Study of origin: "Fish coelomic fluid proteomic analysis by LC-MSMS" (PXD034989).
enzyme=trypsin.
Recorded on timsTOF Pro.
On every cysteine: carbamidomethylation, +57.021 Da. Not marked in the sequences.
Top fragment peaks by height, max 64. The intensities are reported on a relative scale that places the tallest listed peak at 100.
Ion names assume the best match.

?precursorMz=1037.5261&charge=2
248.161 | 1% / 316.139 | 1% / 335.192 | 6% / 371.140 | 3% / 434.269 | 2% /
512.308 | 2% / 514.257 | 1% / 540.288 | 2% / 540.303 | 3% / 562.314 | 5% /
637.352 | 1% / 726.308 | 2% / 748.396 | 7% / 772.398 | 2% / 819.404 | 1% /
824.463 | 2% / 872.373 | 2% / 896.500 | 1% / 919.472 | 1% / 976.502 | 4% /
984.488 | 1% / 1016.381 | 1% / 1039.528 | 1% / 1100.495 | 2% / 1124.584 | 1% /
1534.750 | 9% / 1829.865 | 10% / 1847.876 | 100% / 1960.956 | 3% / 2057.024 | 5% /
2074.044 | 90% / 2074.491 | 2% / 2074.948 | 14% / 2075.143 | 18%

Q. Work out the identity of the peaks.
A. 248.161 y2, 335.192 y3, 512.308 a5, 540.303 b5, 562.314 y5, 637.352 b6, 748.396 y6, 976.502 y8, 1534.750 y13, 1829.865 y16-H2O, 1847.876 y16, 1960.956 y17, 2074.044 precursor

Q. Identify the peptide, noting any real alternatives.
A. LLPDTPNEAFDIWQVSTK
Match probability: 99%

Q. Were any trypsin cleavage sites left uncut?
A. No missed sites.

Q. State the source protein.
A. Collagen alpha-1(XII) chain (A0A8C7QTA8, Oncorhynchus mykiss), residues 3062 to 3079; it is shared, with other genes numbering 10.

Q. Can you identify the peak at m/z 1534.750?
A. m/z 1534.750: y13, the last 13 residues (PNEAFDIWQVSTK), charge 1+.